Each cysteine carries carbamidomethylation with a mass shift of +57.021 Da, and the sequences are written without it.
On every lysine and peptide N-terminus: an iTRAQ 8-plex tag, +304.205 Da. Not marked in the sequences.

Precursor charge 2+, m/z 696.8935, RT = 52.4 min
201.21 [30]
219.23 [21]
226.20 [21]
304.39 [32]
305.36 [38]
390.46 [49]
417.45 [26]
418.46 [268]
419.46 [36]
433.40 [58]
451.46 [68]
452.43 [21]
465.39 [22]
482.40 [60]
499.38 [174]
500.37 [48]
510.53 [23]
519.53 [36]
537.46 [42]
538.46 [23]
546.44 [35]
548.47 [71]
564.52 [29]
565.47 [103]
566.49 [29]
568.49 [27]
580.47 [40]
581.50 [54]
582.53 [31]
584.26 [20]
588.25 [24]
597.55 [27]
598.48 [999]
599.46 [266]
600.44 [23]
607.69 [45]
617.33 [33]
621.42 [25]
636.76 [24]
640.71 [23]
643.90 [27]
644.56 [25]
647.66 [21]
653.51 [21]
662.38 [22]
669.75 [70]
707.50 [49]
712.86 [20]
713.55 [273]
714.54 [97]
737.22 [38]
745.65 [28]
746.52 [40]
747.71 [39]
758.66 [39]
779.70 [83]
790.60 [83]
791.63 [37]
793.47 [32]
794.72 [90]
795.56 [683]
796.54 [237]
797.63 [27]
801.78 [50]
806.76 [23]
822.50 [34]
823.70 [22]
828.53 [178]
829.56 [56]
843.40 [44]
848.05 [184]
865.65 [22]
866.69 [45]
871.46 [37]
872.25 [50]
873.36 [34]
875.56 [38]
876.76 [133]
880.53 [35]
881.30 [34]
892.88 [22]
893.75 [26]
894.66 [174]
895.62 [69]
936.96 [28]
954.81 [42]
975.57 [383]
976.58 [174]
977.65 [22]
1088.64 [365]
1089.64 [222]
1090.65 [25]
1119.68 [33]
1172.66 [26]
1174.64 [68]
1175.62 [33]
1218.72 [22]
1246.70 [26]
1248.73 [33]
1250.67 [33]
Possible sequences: {"LFDDVPQVR": "99%"}
Modifications: only the fixed ones
Elemental formula: C56[13C]7H101N16[15N]O18
Calculated mass: 1391.7716 Da
Error: +0.6 ppm
Explained intensity: 56%
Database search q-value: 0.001
Protein match: Dynein, axonemal, assembly factor 5 (Dnaaf5, A0ABK0LDA6)
Residues: 250-258
Marked peaks: 499.38 is y_4; 598.48 is y_5; 713.55 is y_6; 828.53 is y_7; 975.57 is y_8; 418.46 is b_1; 565.47 is b_2; 795.56 is b_4; 894.66 is b_5; 1119.68 is b_7; 1218.72 is b_8; 482.40 is y_4-NH3; 390.46 is a_1; 537.46 is a_2; 419.46 is b_1+i; 500.37 is y_4+i; 566.49 is b_2+i; 599.46 is y_5+i; 714.54 is y_6+i; 796.54 is b_4+i; 829.56 is y_7+i; 895.62 is b_5+i; 976.58 is y_8+i

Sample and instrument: In terms of species, the sample is from Rattus rattus. Sample details: material: INS-1E insulinoma cells; strain: INS-1E. The sample was digested using trypsin. Acquisition details: instrument LTQ Orbitrap Velos, fragmentation CID. Fragment tolerance: 0.5 m/z.